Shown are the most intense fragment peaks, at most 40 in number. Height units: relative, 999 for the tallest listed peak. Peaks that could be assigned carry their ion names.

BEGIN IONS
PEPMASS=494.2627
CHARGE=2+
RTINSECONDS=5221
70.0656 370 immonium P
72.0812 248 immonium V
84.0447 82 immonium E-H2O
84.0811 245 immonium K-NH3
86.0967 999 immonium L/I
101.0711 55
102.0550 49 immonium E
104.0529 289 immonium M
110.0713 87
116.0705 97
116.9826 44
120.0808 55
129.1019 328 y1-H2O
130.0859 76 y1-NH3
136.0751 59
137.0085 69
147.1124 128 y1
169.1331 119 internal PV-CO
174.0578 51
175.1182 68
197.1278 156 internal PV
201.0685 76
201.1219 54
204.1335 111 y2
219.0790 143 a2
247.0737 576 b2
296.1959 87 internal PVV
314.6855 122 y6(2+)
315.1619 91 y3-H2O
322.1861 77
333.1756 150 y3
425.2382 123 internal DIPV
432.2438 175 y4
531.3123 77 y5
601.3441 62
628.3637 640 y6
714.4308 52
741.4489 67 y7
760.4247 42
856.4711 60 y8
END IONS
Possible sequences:
1. MDIPVVEGK: 99%
Modified residues: none
Monoisotopic mass: 986.5107 Da
Error: +0.2 ppm
Share of listed intensity explained: 85%
Cleavages seen: 8 of 8
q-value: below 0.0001
Protein: Putative monooxygenase p33MONOX (KIAA1191, A0A1D5QAK4)
Position in protein: 275-283
Observed mass: 986.511 Da
Order not fixed by the main ion series: none

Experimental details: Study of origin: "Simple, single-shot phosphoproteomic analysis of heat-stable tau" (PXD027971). The study covers Macaca mulatta and Rattus norvegicus. The sample: material: dorsolateral prefrontal cortex; time: 19.5 years of age; age group: aged, low tau phosphorylation; extract: heat-stable fraction, total lysate (unenriched). Proteins were subjected to digestion with trypsin. Note that the instrument was Q Exactive.